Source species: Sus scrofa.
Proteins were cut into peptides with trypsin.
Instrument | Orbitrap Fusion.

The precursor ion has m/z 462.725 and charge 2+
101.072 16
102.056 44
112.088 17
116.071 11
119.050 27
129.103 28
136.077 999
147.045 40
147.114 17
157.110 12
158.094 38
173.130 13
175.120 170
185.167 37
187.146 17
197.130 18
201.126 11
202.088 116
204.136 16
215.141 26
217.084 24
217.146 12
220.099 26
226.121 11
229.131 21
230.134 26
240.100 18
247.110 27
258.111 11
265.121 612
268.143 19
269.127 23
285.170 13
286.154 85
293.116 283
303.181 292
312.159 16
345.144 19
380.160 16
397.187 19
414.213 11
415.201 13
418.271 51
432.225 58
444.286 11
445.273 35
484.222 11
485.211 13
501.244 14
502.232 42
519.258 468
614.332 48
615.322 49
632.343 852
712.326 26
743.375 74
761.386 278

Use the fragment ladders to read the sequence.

The precursor is at m/z 462.725, its charge is 2+, and its neutral mass is 923.435 Da.

The y series is read from the C-terminus and starts from water plus a proton (19.018):
y1 175.120: +156.102 = R
y2 303.181: +128.061 = Q
y3 432.225: +129.044 = E
y4 519.258: +87.033 = S
y5 632.343: +113.085 = L/I
y6 761.386: +129.043 = E
From the end of the y ladder to the whole peptide (MH+): 163.06 = Y

The spectrum matches YEISEQR, whose calculated mass is 923.435 Da. The masses do not tell L from I, so that choice is not read from the ladders.

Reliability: high, 99%
Identified fragments:
- 101.072: immonium Q
- 102.056: immonium E
- 112.088: immonium R-NH3
- 136.077: immonium Y
- 157.110: y1-H2O
- 158.094: y1-NH3
- 173.130: int. IS-CO
- 175.120: y1
- 201.126: int. IS
- 217.084: int. SE
- 240.100: int. EQ-H2O
- 258.111: int. EQ
- 265.121: a2
- 285.170: y2-H2O
- 286.154: y2-NH3
- 293.116: b2
- 303.181: y2
- 345.144: int. SEQ
- 414.213: y3-H2O
- 415.201: y3-NH3
- 432.225: y3
- 501.244: y4-H2O
- 502.232: y4-NH3
- 519.258: y4
- 614.332: y5-H2O
- 615.322: y5-NH3
- 632.343: y5
- 743.375: y6-H2O
- 761.386: y6